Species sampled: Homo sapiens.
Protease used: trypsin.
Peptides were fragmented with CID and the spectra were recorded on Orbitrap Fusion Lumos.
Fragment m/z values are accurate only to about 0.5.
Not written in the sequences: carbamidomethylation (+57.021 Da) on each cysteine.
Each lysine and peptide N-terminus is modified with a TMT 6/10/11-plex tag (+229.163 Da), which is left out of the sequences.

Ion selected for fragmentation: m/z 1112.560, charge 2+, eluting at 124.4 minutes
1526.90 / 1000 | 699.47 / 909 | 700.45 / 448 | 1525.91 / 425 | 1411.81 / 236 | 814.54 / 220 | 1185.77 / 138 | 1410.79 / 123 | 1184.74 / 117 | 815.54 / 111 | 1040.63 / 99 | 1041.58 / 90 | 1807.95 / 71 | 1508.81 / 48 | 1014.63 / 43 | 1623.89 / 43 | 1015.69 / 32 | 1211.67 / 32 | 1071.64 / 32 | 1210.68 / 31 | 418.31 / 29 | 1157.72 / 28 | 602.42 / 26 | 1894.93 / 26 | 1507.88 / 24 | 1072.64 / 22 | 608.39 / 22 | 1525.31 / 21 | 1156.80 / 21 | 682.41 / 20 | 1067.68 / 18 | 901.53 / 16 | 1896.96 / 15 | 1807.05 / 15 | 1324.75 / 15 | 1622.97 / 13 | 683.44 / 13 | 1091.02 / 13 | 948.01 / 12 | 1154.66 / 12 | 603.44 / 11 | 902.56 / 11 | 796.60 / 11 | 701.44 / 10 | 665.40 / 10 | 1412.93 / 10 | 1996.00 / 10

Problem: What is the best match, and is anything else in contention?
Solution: TSPSPDSLGLPEDPCLGPR
Certainty: 0.99
Not ruled out: none

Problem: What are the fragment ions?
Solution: {"y6 or b5": 699.47, "y14": 1525.91, "y7 or b6": 814.54, "y13 or b12": 1410.79, "b10": 1184.74, "y9": 1040.63, "b8": 1014.63, "b8 isotope": 1015.69, "b9": 1071.64, "y11": 1210.68, "b2": 418.31, "b9 isotope": 1072.64, "a10": 1156.80, "b7": 901.53, "b7 isotope": 902.56}

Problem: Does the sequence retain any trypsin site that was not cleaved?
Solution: No missed sites.

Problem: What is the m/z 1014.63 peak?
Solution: m/z 1014.63 is identified as b8, representing the first 8 residues (TSPSPDSL), charge 1+.

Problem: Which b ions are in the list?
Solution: b2, b7, b8, b9 and b10.